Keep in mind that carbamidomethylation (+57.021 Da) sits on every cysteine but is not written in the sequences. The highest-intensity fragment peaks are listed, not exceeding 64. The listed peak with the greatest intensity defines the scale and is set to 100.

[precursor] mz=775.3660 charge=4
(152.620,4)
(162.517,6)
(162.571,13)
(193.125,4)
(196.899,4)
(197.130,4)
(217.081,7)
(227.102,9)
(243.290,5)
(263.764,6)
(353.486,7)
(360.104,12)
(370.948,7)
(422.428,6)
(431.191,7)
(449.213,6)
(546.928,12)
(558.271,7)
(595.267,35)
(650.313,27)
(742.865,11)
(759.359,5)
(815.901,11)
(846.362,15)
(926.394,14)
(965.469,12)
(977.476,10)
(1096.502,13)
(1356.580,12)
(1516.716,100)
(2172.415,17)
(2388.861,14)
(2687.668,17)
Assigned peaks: 595.27 y4+; 846.36 y6+ +NH; 1096.50 y8+ +HI; 1516.72 y12+; 360.10 b3+ +DED; 926.39 b7+; 1356.58 b11+; 217.08 a2+; 431.19 int(PFAD)
First choice: DEDFYKQPFADLIGYVTHINHPCYR
ID confidence: 90%
Formula: C142H200N36O41S | Mass error: -1.4 ppm | Intensity explained: 49% | Backbone bonds with an ion: 7 of 24 | From protein: Clathrin light chain (LOC113105697, A0A6P6PQX9) | Location: 152-176 | Measured neutral mass: 3097.435 Da

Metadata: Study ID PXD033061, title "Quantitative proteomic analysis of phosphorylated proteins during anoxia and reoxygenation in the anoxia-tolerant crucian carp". Organism: Carassius carassius. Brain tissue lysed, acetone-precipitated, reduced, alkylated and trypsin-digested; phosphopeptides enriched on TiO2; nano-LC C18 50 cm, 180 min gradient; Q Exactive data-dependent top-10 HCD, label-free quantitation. Proteolysis: trypsin. The instrument was Q Exactive.